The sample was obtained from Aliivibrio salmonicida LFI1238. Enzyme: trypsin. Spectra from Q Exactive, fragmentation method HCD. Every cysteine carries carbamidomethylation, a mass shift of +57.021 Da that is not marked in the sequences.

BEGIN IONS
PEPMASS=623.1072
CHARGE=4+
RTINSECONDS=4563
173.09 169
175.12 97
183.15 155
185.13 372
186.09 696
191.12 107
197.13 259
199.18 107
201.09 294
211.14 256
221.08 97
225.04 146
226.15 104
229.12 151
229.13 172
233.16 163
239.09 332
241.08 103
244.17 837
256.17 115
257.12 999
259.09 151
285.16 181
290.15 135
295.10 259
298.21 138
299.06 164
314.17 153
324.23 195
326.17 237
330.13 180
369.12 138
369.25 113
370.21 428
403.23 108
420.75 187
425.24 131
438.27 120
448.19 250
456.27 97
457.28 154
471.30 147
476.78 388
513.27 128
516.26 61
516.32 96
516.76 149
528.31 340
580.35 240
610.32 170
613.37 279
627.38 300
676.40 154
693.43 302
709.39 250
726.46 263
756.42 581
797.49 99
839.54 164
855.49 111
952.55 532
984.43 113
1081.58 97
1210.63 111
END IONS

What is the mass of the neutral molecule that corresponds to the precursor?
(m/z − 1.00728) × 4 = 2488.400 Da.

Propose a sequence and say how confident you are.
NAALPILFAALLAEEPVEVANVPK
P(correct): 0.99

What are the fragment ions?
244.17 y2 +PK; 457.28 y4 +NV; 528.31 y5 +A; 627.38 y6 +V; 756.42 y7 +E; 855.49 y8 +V; 952.55 y9 +P; 476.78 y9²⁺; 1081.58 y10 +E; 1210.63 y11 +E; 186.09 b2 +NA; 257.12 b3 +A; 370.21 b4 +L; 580.35 b6 +PI; 693.43 b7 +L; 226.15 y2-H2O; 676.40 b7-NH3; 229.13 a3; 173.09 internal AE-CO; 183.15 internal LP-CO; 185.13 internal AL; 197.13 internal PV; 201.09 internal AE; 211.14 internal LP; 229.12 internal VE; 241.08 internal EE-H2O; 256.17 internal AAL; 259.09 internal EE; 285.16 internal VAN; 290.15 internal FAA; 298.21 internal ALL; 314.17 internal LAE; 324.23 internal LPI; 326.17 internal EPV; 330.13 internal AEE; 369.25 internal AALL; 403.23 internal LFAA; 425.24 internal PVEV; 471.30 internal PILF; 610.32 internal PVEVAN; 613.37 internal PILFAA

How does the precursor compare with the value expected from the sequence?
Compared with the calculated m/z (623.1058), the error amounts to +2.2 ppm.

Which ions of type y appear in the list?
y2, y4, y5, y6, y7, y8, y9, y10 and y11.

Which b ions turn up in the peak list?
b2, b3, b4, b6 and b7.